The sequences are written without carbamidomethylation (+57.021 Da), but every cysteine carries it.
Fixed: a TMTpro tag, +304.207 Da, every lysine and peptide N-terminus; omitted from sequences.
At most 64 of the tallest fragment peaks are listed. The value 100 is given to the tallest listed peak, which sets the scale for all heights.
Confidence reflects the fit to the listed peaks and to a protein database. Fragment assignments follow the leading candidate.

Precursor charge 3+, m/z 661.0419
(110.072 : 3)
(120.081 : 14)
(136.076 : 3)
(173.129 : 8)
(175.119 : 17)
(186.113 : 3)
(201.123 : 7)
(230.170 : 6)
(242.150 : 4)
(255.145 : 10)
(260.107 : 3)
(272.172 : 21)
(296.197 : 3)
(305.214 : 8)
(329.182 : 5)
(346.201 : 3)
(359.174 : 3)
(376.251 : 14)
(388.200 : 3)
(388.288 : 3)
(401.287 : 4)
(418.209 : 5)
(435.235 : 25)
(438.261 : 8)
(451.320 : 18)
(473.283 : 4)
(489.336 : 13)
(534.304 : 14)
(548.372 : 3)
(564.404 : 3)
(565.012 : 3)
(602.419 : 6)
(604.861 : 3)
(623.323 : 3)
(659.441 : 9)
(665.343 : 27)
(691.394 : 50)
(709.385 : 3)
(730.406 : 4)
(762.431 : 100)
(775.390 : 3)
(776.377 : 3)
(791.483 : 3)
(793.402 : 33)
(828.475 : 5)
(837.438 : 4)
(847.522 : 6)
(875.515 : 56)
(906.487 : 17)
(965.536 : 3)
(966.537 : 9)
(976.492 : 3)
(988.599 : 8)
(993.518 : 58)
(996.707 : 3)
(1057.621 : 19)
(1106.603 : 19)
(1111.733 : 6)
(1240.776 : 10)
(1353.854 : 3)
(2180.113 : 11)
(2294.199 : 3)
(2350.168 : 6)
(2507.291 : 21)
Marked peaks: 175.119 = y1, 272.172 = y2, 435.235 = y3, 534.304 = y4, 665.343 = y5, 793.402 = y6, 906.487 = y7, 993.518 = y8, 1106.603 = y9, 376.251 = b1, 489.336 = b2, 691.394 = b4, 762.431 = b5, 875.515 = b6, 988.599 = b7, 255.145 = y2-NH3, 418.209 = y3-NH3, 776.377 = y6-NH3, 976.492 = y8-NH3, 1057.621 = b8-H2O, 548.372 = a3, 847.522 = a6, 173.129 = internal LS-CO, 201.123 = internal LS, 242.150 = internal LQ, 260.107 = internal QM, 329.182 = internal SLQ, 359.174 = internal QMV, 136.076 = immonium Y, 305.214 = whole tag
Best match: ALSDALISLQMVYPR (99%)
Mods: only the fixed ones | Calculated mass: 1980.1039 Da | Explained intensity: 74% | Bond coverage: 13 of 14 | Protein match: Nck-associated protein 1 (NCKAP1, A0A9F5IF59) | Position in protein: 167-181 | Protein's organism: Python bivittatus

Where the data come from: The sample originates from Python bivittatus. Sample details: material: heart ventricle tissue; mixed: pooled feeding timepoints (TMT multiplex). Protein cleavage by trypsin. Spectra were acquired on Q Exactive HF-X. Multiply charged fragments may be listed at their singly charged m/z, since the data were charge-deconvoluted.